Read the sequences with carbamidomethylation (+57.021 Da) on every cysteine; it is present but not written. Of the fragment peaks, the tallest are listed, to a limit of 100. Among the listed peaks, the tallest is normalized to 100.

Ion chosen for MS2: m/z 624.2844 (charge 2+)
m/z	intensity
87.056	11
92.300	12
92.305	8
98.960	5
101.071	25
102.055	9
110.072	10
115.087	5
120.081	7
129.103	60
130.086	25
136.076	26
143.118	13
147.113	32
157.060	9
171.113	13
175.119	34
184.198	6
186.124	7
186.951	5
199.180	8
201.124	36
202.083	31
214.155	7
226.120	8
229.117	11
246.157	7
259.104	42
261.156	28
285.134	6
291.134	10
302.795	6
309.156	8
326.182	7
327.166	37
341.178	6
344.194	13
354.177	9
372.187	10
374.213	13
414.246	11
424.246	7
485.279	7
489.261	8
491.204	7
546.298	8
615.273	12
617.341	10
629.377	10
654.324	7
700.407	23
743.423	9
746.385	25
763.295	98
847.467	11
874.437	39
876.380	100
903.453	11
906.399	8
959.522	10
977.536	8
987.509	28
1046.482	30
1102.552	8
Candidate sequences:
1. NSGSAAEQEQAR (very likely)
Modifications: none | Elemental formula: C47H78N18O22 | Monoisotopic mass: 1246.5538 Da | Explained intensity: 19% | Bond coverage: 5 of 11 | Protein match: Metal transporter CNNM1 (Cnnm1, Q0GA42) | Position in protein: 259-270 | Taxon: Mus musculus | Observed mass: 1246.554 Da | Order not shown by the fragments: N1-S2, S4-E9
Assigned peaks: 87.056 (a1), 101.071 (immonium Q), 102.055 (immonium E), 175.119 (y1), 202.083 (b2), 246.157 (y2), 259.104 (b3), 374.213 (y3), 615.273 (precursor-H2O++), 1046.482 (y10)

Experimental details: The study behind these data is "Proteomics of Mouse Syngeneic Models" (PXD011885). Source organism: Mus musculus. Ten commonly used mouse syngeneic tumor models were characterised by proteomics, alongside genomics and transcriptomics, to compare them with human tumors for immuno-oncology model selection. Cells grown in vitro and tumors grown in immunocompetent strain-matched mice were split into membrane-enriched and soluble fractions. These runs are membrane fractions, one per model. Recorded for this sample: strain: EMT6; tumor type: breast cancer; extract: membrane-enriched fraction. Proteins were proteolysed with trypsin. Measured on Q Exactive (HCD).